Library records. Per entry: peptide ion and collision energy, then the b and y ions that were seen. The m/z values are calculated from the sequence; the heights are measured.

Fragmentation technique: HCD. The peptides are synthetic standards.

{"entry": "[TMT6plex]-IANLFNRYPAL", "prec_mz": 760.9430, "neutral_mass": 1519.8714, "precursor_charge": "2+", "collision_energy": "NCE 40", "moz": [203.14, 300.19, 343.25, 414.29, 463.26, 528.33, 529.82, 611.35, 619.36, 641.42, 659.88, 695.40, 733.40, 788.49, 880.47, 902.53, 993.55, 1058.63, 1107.59, 1178.63], "i": [11.0, 60.0, 87.0, 50.0, 14.0, 100.0, 66.0, 7.0, 9.0, 89.0, 5.0, 4.0, 8.0, 35.0, 14.0, 24.0, 9.0, 2.0, 13.0, 41.0], "annotation": ["y2", "y3", "b1", "b2", "y4", "b3", "b7 2+", "b8 2+", "y5", "b4", "b9 2+", "b10 2+", "y6", "b5", "y7", "b6", "y8", "b7", "y9", "y10"]}

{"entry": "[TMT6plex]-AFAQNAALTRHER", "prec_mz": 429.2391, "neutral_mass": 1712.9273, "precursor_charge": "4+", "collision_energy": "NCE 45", "moz": [175.12, 299.16, 301.21, 304.16, 349.69, 406.23, 441.22, 441.75, 448.28, 477.27, 519.31, 534.29, 647.37, 761.41], "i": [40.0, 1.0, 100.0, 6.0, 4.0, 5.0, 15.0, 6.0, 88.0, 4.0, 29.0, 3.0, 8.0, 2.0], "annotation": ["y1", "y4 2+", "b1", "y2", "y5 2+", "y6 2+", "y3", "y7 2+", "b2", "y8 2+", "b3", "y9 2+", "b4", "b5"]}

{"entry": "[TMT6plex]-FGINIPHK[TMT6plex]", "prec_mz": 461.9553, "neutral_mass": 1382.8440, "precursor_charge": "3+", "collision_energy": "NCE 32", "moz": [257.17, 305.70, 362.24, 376.28, 434.26, 513.33, 547.34, 610.39, 661.39, 774.47], "i": [38.0, 59.0, 1.0, 37.0, 15.0, 33.0, 25.0, 66.0, 100.0, 26.0], "annotation": ["y2 2+", "y3 2+", "y4 2+", "y1", "b2", "y2", "b3", "y3", "b4", "b5"]}

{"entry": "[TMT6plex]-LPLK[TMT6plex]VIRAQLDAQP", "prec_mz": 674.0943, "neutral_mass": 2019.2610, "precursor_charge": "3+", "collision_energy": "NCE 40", "moz": [116.07, 343.25, 440.31, 455.83, 505.36, 553.39, 561.90, 639.95, 675.47, 739.50, 790.99, 796.04, 839.51, 853.56, 889.08, 953.11], "i": [90.4, 72.6, 2.7, 19.2, 16.4, 2.7, 8.2, 4.1, 4.1, 11.0, 4.1, 5.5, 8.2, 100.0, 19.2, 12.3], "annotation": ["y1", "b1", "b2", "b4 2+", "b5 2+", "b3", "b6 2+", "b7 2+", "b8 2+", "b9 2+", "y12 2+", "b10 2+", "y13 2+", "b11 2+", "b12 2+", "b13 2+"]}